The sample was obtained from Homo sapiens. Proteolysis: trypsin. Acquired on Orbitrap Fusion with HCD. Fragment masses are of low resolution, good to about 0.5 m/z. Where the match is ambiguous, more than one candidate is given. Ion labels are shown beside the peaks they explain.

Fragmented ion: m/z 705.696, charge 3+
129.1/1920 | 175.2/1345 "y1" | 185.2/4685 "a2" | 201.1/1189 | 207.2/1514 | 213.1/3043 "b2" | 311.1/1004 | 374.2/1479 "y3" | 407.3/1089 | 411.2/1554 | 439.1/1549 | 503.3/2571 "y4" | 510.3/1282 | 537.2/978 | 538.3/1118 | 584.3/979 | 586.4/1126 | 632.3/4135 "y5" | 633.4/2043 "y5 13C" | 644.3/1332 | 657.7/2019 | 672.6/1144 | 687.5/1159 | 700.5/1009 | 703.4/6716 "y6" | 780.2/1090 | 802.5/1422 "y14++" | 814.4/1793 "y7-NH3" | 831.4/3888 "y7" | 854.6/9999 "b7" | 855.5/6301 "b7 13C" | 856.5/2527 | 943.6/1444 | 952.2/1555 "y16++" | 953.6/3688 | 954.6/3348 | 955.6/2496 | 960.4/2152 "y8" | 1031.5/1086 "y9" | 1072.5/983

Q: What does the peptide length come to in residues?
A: Residue count: 18.

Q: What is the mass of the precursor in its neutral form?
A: First m/z − 1.00728, then × 3: 2114.066 Da.

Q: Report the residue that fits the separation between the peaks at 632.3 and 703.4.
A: The residue matching the gap of 71.1 is alanine (A), residue mass 71.0.

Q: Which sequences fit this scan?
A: VILWKDVTEAEQAEEQAR (prob. 99%)

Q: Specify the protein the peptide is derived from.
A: Transducin beta-like protein 3 (TBL3, Q12788), residues 629 to 646.